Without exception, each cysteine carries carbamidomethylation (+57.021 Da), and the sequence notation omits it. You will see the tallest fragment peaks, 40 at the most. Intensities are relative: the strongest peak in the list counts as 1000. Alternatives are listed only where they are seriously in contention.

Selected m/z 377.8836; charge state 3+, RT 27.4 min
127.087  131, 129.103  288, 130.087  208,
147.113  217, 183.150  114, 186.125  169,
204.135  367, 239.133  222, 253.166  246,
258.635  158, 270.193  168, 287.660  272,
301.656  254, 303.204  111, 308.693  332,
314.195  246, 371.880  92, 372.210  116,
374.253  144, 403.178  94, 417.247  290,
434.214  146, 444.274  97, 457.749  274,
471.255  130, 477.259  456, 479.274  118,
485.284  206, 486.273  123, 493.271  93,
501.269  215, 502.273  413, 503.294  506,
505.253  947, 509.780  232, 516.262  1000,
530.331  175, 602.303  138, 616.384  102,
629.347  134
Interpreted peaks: y1+ 147.11, y3+ 374.25, y4+ 503.29, y5+ 616.38, y5++ 308.69, y8++ 509.78, b2+ 270.19, b4+ 516.26, b4++ 258.64, b5+ 629.35, b7++ 457.75, b8++ 493.27, y1-H2O+ 129.10, y1-NH3+ 130.09, y4-H2O+ 485.28, y4-NH3+ 486.27, y8-NH3++ 501.27, b2-NH3+ 253.17, b2-NH3++ 127.09, precursor-H2O+++ 371.88, precursor-NH3+++ 372.21, int RMD 403.18
Interpretation: IRMDLERAK [uncertain]; alternatively LRMDLERAK [uncertain]
The I/L forms fit the peaks equally well.
Neutral mass: 1130.629 Da

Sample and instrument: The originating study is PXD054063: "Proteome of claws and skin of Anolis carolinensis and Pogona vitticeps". Species in the dataset: Anolis carolinensis and Pogona vitticeps. The study tests whether genes linked to claws (hair keratin homologs and epidermal differentiation complex genes EDYM1 and EDCCs) are expressed as proteins in lizard claws. Claws or claw-bearing toes and skin of the green anole and bearded dragon were compared by shotgun proteomics. Digestion protease: trypsin. Instrument: Orbitrap Exploris 480, HCD.